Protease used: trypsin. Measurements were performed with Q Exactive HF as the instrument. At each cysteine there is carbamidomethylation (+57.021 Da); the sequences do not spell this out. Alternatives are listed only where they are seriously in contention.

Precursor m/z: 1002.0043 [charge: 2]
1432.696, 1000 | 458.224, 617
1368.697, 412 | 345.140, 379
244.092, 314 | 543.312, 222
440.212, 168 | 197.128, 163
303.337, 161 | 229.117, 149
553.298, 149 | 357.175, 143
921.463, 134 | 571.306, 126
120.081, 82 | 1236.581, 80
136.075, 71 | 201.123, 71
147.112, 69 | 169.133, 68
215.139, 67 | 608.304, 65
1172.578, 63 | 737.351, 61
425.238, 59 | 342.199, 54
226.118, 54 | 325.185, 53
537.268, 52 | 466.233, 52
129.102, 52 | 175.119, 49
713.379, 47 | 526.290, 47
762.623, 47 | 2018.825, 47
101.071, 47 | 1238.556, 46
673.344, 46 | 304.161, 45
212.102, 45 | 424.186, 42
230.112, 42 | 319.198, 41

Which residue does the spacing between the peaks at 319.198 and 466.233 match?
A difference of 147.035 is observed; it matches methionine (M) with oxidation, residue mass 147.035.

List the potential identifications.
LTQDLPVDAEALEAAM[+15.9949]ATK
Probability: 0.99

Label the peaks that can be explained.
147.112 (y1), 319.198 (y3), 466.233 (y4), 537.268 (y5), 608.304 (y6), 737.351 (y7), 921.463 (y9), 1236.581 (y12), 1432.696 (y14), 215.139 (b2), 458.224 (b4), 571.306 (b5), 129.102 (y1-H2O), 1172.578 (y12-CH4SO), 1368.697 (y14-CH4SO), 197.128 (b2-H2O), 325.185 (b3-H2O), 440.212 (b4-H2O), 553.298 (b5-H2O), 543.312 (a5), 201.123 (DL-CO internal), 212.102 (TQ-H2O internal), 229.117 (DL internal), 230.112 (TQ internal), 244.092 (QD internal), 345.140 (TQD internal), 357.175 (QDL internal), 425.238 (DLPV internal), 101.071 (immonium Q)

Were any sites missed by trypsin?
It has none.

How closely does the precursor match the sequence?
The expected m/z is 1002.0037, making the error +0.6 ppm.

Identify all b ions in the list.
b2, b4 and b5.